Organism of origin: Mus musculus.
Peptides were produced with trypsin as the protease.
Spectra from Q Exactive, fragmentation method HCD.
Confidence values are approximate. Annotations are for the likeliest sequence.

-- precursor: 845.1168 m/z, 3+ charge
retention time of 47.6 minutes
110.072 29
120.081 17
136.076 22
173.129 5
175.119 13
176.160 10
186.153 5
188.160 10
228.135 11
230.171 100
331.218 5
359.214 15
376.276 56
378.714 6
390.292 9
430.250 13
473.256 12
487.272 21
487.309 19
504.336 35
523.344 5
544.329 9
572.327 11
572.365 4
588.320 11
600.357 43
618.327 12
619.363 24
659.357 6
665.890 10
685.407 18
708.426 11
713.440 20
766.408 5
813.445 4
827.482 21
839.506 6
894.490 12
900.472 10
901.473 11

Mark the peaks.
* 110.072 = Imm-H
* 136.076 = Imm-Y
* 228.135 = IN internal
* 230.171 = tag ion
* 376.276 = y1+
* 378.714 = y4++
* 430.250 = b2+
* 487.272 = b3+
* 487.309 = y2-NH3+
* 504.336 = y2+
* 572.365 = a4+
* 600.357 = b4+
* 619.363 = y3+
* 713.440 = b5+
* 813.445 = y5+
* 827.482 = b6+
* 900.472 = y6+
* 901.473 = y6+ isotope

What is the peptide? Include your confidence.
(+229.16)-AEGLINLSNYSLESGHDQK(+229.16) [98%]

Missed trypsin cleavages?
No site was missed.